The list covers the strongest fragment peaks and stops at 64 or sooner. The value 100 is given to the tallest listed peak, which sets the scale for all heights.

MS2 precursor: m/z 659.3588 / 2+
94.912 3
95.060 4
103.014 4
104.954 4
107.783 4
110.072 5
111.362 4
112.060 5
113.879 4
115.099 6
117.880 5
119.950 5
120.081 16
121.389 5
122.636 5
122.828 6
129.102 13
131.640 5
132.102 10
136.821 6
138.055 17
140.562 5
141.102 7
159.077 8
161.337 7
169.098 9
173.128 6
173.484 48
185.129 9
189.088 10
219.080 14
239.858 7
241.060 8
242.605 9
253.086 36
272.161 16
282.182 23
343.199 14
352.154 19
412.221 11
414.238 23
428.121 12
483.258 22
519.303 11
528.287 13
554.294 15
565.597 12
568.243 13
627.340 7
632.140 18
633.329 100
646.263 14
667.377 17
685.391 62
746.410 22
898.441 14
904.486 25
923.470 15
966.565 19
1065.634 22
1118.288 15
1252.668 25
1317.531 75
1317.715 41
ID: SALAASALPALVM[Oxidation]S, 99%
Molecular formula: C57H100N14O19S
Mass error: +1.6 ppm
Explained intensity: 52%
Bonds covered: 8 of 13
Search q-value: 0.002
Protein match: Large ribosomal subunit protein uL4 (RPL4, P36578)
Location: 126-139
Organism: Homo sapiens
Matched peaks:
94.912 3 ?
95.060 4 ?
103.014 4 ?
104.954 4 ?
107.783 4 ?
110.072 5 ?
111.362 4 ?
112.060 5 ?
113.879 4 ?
115.099 6 ?
117.880 5 ?
119.950 5 ?
120.081 16 ?
121.389 5 ?
122.636 5 ?
122.828 6 ?
129.102 13 ?
131.640 5 ?
132.102 10 ?
136.821 6 ?
138.055 17 ?
140.562 5 ?
141.102 7 internal PA-CO
159.077 8 b2
161.337 7 ?
169.098 9 internal PA
173.128 6 ?
173.484 48 ?
185.129 9 internal AL
189.088 10 y2-CH4SO
219.080 14 ?
239.858 7 ?
241.060 8 ?
242.605 9 ?
253.086 36 y2
272.161 16 b3
282.182 23 internal ALP
343.199 14 b4
352.154 19 y3
412.221 11 ?
414.238 23 b5
428.121 12 ?
483.258 22 b6-H2O
519.303 11 ?
528.287 13 internal PALVM[Oxidation]
554.294 15 b7-H2O
565.597 12 ?
568.243 13 ?
627.340 7 ?
632.140 18 ?
633.329 100 y6
646.263 14 ?
667.377 17 b8-H2O
685.391 62 b8
746.410 22 y7
898.441 14 ?
904.486 25 y9
923.470 15 ?
966.565 19 b11
1065.634 22 b12
1118.288 15 ?
1252.668 25 ?
1317.531 75 ?
1317.715 41 precursor

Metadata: Sampled organism(s): Homo sapiens. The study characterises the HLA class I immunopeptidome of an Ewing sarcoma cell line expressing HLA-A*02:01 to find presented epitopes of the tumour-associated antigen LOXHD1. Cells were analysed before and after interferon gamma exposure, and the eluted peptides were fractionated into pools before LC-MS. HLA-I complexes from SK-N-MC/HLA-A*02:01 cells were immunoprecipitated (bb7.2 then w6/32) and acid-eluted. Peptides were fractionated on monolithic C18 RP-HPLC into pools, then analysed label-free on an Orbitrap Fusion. Sample conditions: run type: fraction series; strain: SK-N-MC expressing HLA-A*02:01; material: cells; health: Ewing sarcoma; treatment: untreated; extract: HLA class I peptides (bb7.2 immunoprecipitation); fraction: 2. Which protease was used? None; the peptides were measured undigested. MS used: Orbitrap Fusion.